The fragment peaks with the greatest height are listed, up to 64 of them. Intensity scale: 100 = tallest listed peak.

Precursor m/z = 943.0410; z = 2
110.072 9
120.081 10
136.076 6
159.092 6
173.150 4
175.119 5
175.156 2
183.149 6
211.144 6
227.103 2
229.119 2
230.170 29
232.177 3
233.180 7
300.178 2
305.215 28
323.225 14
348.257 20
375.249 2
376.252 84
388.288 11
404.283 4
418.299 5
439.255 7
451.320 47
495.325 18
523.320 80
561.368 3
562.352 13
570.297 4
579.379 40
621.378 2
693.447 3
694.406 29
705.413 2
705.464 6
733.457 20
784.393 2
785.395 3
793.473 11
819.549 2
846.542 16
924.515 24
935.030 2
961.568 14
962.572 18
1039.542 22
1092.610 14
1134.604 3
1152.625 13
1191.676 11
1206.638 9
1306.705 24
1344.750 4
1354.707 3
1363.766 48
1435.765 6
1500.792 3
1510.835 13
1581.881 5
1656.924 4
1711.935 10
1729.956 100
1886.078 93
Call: [+304.2071]-AFPLLDMVDQK[+304.2071] (very strong)
Monoisotopic mass: 1884.0676 Da; Precursor error: -0.1 ppm; Backbone bonds with an ion: 9 of 10; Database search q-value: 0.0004; Protein: Haloacid dehalogenase-like hydrolase domain-containing 5 (HDHD5, A0A9F2RAV0); Position in protein: 80-90; Protein's organism: Python bivittatus
Labelled peaks: 120.08 (imm. F), 183.15 (int PL-28), 211.14 (int PL), 229.12 (int LD), 305.22 (intact tag), 348.26 (a1), 376.25 (b1), 439.26 (int PLLD), 451.32 (y1), 495.33 (a2), 523.32 (b2), 561.37 (y2-18), 562.35 (y2-17), 570.30 (int PLLDM), 579.38 (y2), 694.41 (y3), 705.46 (a4), 733.46 (b4), 793.47 (y4), 846.54 (b5), 924.52 (y5), 961.57 (b6), 1039.54 (y6), 1092.61 (b7), 1152.63 (y7), 1191.68 (b8), 1306.71 (b9), 1344.75 (y9-18)

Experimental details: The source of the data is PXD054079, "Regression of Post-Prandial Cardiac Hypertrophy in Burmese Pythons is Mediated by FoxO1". Material from Python bivittatus was analysed. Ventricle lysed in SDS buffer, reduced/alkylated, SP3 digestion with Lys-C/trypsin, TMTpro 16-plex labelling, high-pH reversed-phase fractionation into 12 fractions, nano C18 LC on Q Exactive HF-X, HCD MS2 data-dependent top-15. The sample: material: heart ventricle tissue; mixed: pooled feeding timepoints (TMT multiplex). The protease used was trypsin. The spectra were recorded on Q Exactive HF-X. Fragment peaks have been charge-reduced to 1+ wherever their charge could be determined.